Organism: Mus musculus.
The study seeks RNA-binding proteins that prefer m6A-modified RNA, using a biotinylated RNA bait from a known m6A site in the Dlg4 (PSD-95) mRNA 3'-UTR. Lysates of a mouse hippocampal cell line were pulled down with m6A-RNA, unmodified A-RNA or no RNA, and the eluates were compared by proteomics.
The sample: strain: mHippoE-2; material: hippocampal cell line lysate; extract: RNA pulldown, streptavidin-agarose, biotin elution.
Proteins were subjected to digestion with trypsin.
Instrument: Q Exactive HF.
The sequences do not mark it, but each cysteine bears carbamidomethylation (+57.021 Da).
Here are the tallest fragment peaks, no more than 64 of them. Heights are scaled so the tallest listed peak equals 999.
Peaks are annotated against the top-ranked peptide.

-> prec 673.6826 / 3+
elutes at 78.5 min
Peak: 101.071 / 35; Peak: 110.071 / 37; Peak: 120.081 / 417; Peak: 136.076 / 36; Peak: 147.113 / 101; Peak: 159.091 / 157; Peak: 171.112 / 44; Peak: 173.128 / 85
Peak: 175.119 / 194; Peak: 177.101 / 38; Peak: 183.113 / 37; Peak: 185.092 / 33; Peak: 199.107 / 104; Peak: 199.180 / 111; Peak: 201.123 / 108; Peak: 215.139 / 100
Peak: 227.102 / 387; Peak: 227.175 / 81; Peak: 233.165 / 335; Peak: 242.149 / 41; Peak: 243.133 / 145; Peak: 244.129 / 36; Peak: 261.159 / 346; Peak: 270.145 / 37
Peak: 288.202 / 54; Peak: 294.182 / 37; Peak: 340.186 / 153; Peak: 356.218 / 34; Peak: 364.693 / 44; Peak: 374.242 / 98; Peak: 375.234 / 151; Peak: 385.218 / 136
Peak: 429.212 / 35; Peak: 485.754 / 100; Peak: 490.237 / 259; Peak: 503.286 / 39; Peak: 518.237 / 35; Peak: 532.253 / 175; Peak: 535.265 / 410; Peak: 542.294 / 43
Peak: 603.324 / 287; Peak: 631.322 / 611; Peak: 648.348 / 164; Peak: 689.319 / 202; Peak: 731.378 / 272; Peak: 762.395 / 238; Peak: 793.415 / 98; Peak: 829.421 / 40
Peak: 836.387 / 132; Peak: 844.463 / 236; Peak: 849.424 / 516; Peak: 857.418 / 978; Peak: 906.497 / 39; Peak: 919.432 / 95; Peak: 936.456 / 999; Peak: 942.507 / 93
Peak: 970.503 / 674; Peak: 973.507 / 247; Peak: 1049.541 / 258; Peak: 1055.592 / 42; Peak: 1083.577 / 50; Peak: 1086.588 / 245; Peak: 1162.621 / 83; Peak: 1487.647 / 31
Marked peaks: 175.119 y1 +R; 288.202 y2 +L; 375.234 y3 +S; 535.265 y4 +C; 648.348 y5 +L; 762.395 y6 +N; 849.424 y7 +S; 936.456 y8 +S; 1049.541 y9 +L; 1162.621 y10 +L; 385.218 b3 +RID; 532.253 b4 +M(+15.99); 631.322 b5 +V; 364.693 b6^2+ +P; 857.418 b7 +E; 429.212 b7^2+; 970.503 b8 +L; 485.754 b8^2+; 1083.577 b9 +L; 542.294 b9^2+; 518.237 y4-17; 919.432 y8-17; 793.415 b7-64; 906.497 b8-64; 603.324 a5; 829.421 a7; 942.507 a8; 1055.592 a9; 173.128 int(LS-28); 183.113 int(LS-18); 199.107 int(PE-28); 199.180 int(LL-28); 201.123 int(LS); 215.139 int(EL-28); 227.102 int(PE); 227.175 int(LL); 243.133 int(EL); 340.186 int(PEL); 356.218 int(ELL)
Likeliest peptide: RIDM(+15.99)VPELLSSNLCSLR - firm, 99%
Theoretical neutral mass: 2018.0289 Da | Share of listed intensity explained: 70% | Cleavages seen: 14 of 16 | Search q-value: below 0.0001 | Protein's organism: Mus musculus | Order taken from the database: R1-D3